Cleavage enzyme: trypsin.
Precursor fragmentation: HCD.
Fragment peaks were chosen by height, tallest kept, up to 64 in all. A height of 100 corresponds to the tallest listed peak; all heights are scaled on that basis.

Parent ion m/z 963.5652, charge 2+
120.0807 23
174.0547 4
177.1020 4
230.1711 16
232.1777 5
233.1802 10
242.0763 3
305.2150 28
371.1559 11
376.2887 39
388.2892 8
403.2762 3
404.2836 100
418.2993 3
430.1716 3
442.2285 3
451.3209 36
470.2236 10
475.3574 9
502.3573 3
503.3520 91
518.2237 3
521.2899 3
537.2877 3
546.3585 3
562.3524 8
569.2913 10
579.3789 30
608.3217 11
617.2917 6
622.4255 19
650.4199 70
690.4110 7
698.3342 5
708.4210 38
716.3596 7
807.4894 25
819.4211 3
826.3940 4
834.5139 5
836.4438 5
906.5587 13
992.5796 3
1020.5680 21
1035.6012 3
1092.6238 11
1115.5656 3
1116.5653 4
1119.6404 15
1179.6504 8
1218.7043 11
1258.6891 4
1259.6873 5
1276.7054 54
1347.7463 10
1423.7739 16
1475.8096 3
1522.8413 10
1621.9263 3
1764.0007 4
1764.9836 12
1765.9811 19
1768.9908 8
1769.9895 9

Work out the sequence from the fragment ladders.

Converting the precursor at m/z 963.5652 (2+) to neutral mass gives 1925.116 Da.

y-ion ladder, read starting at the C-terminus, from H2O plus a proton (19.018):
y1 451.3209: +432.3031 = K(+304.21)
y2 579.3789: +128.0580 = Q
y3 708.4210: +129.0421 = E
y4 807.4894: +99.0684 = V
y5 906.5587: +99.0693 = V
y6 1035.6012: +129.0425 = E
y7 1092.6238: +57.0226 = G
y8 1179.6504: +87.0266 = S
y9 1276.7054: +97.0550 = P
y10 1423.7739: +147.0685 = F
y11 1522.8413: +99.0674 = V
Gap between the last y ion and the whole peptide (MH+): 403.28 = V with the terminal +304.21

b fragments, read from the N-terminus, starting with one proton (1.007):
b1 404.2836: +403.2763 = V with the terminal +304.21
b2 503.3520: +99.0684 = V
b3 650.4199: +147.0679 = F
b 1020.5680: +370.1481 = residues left unassigned
b 1119.6404: +99.0724 = V
b 1218.7043: +99.0639 = V
b 1347.7463: +129.0420 = E
b 1475.8096: +128.0633 = Q
From the final b ion to the whole peptide (MH+ minus water): 432.30 = K(+304.21)

Matched to (tmtpro)-VVFPSGEVVEQK(tmtpro), 1925.112 Da calc.

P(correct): 99%
Peak assignments:
y1 451.3209
y2 579.3789
y3 708.4210
y4 807.4894
y5 906.5587
y6 1035.6012
y7 1092.6238
y8 1179.6504
y9 1276.7054
y10 1423.7739
y11 1522.8413
b1 404.2836
b2 503.3520
b3 650.4199
b7 1020.5680
b8 1119.6404
b9 1218.7043
b10 1347.7463
b11 1475.8096
y2-NH3 562.3524
y3-H2O 690.4110
y9-H2O 1258.6891
y9-NH3 1259.6873
a1 376.2887
a2 475.3574
a3 622.4255
a7 992.5796
int PSGE 371.1559
int PSGEV 470.2236
int PSGEVV 569.2913
F immonium 120.0807
intact tag 305.2150